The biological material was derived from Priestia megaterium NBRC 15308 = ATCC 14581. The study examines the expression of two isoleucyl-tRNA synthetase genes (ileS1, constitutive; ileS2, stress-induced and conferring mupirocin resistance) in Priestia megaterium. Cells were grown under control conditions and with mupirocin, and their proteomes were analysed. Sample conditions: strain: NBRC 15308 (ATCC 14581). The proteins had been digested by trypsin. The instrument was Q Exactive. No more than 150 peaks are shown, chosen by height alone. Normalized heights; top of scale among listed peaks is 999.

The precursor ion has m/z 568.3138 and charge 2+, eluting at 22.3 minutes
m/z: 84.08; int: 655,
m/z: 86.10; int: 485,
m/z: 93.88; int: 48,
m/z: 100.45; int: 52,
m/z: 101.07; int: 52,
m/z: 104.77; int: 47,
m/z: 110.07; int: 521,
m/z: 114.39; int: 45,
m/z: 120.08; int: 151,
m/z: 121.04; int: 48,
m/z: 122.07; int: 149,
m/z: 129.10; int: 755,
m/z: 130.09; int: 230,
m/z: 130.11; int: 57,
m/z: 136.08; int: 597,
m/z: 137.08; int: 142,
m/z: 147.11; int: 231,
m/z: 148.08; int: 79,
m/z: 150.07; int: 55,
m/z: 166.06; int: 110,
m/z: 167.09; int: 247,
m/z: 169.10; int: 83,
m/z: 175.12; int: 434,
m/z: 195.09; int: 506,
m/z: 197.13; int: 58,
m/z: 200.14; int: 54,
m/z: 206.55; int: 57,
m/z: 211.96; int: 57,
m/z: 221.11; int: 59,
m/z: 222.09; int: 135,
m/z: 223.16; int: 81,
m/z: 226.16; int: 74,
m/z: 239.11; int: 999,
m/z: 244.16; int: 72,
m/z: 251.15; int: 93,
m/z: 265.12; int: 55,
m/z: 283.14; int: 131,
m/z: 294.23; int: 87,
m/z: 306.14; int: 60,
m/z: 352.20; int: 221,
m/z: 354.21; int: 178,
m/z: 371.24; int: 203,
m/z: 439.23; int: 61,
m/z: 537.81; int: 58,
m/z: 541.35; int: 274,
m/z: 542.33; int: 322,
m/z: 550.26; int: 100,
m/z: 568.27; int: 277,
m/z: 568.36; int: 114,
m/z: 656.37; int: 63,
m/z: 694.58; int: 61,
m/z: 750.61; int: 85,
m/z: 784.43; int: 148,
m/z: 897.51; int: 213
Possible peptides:
1. THLQDAVPVR 99%
Elemental formula: C49H82N16O15
Precursor error: -1.3 ppm
From protein: Aspartate ammonia-lyase (aspA, A0A0B6AE45)
Residues: 190-199
Protein's organism: Priestia megaterium
Residues whose order the peaks leave open: T1-H2, A6-V7, P8-V9
Fragment ions: 175.12: y1+, 371.24: y3+, 541.35: y5+, 656.37: y6+, 784.43: y7+, 897.51: y8+, 239.11: b2+, 352.20: b3+, 354.21: y3-NH3+, 221.11: b2-H2O+, 86.10: L/I immonium, 101.07: Q immonium, 110.07: H immonium